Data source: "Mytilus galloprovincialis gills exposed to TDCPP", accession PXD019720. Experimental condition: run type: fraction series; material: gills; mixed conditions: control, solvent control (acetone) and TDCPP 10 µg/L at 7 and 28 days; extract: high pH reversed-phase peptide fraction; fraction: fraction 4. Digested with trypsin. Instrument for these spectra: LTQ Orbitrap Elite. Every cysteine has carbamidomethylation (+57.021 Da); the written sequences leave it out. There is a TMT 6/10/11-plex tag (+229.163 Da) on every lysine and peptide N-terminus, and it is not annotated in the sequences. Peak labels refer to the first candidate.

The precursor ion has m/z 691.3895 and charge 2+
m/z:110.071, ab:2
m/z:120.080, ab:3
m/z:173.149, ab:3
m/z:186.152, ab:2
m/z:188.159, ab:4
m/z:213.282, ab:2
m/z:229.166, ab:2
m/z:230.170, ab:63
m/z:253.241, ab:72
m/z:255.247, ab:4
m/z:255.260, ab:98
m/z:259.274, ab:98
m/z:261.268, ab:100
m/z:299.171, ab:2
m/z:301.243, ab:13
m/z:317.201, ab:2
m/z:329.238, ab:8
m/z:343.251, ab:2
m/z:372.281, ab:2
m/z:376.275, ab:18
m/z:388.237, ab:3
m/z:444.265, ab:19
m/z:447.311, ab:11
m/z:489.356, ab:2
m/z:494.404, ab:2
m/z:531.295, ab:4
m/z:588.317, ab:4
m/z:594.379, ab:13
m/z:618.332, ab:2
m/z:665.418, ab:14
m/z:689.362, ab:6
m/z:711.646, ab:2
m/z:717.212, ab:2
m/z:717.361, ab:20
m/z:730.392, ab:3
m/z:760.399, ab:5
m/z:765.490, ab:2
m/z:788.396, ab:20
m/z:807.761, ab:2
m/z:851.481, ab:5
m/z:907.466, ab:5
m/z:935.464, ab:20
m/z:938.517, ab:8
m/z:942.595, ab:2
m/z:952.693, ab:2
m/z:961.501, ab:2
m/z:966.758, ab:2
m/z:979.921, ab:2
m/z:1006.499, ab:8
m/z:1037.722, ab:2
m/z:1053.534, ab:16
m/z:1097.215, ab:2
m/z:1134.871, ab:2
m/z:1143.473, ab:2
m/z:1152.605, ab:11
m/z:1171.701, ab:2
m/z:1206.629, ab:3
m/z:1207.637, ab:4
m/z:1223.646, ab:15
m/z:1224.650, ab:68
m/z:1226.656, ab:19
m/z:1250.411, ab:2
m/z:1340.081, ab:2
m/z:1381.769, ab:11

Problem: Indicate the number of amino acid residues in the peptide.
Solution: The peptide has 9 residues.

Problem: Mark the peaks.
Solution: 376.275 [y(1) +K], 447.311 [y(2) +A], 594.379 [y(3) +F], 665.418 [y(4) +A], 851.481 [y(6) +GE], 938.517 [y(7) +S], 1053.534 [y(8) +N[Deamidated]], 329.238 [b(1) +V], 444.265 [b(2) +N[Deamidated]], 531.295 [b(3) +S], 588.317 [b(4) +G], 717.361 [b(5) +E], 788.396 [b(6) +A], 935.464 [b(7) +F], 1006.499 [b(8) +A], 301.243 [a(1)], 689.362 [a(5)], 760.399 [a(6)], 907.466 [a(7)], 1381.769 [precursor], 120.080 [imm. F], 230.170 [intact tag]

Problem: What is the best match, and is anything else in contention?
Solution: VN[Deamidated]SGEAFAK [secure]

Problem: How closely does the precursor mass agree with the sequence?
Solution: m/z (calc) = 691.3900; error = -0.7 ppm.

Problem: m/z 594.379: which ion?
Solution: m/z 594.379 is due to y(3), that is, the last 3 residues (FAK), charge 1+.